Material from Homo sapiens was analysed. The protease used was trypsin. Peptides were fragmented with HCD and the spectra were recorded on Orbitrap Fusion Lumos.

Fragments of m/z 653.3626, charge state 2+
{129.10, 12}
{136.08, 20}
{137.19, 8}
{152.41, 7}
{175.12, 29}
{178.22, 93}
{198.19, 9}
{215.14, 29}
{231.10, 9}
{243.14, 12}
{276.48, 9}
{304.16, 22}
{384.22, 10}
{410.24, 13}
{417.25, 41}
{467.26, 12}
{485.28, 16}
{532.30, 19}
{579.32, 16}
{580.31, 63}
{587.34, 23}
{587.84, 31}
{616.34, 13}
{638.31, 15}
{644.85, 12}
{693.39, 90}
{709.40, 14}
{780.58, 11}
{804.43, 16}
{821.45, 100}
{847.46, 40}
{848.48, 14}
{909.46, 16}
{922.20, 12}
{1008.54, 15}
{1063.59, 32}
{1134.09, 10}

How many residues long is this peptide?
The peptide has 9 residues.

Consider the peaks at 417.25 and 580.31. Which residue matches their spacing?
A gap of 163.06 fits tyrosine (Y), residue mass 163.06.

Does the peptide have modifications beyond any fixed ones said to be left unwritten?
Yes. Present: a diglycine remnant of ubiquitin on K3.

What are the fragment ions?
821.45: y6
693.39: y5
580.31: y4
417.25: y3
1063.59: y7
215.14: a2
175.12: y1
304.16: y2
136.08: imm Y
532.30: y7++
485.28: b3
804.43: y6-NH3
467.26: b3-H2O
644.85: p-NH3++

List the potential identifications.
ELK[+114.0429]QLYLER
Estimated confidence: near certain, 99%

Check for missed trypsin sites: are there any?
Zero missed sites.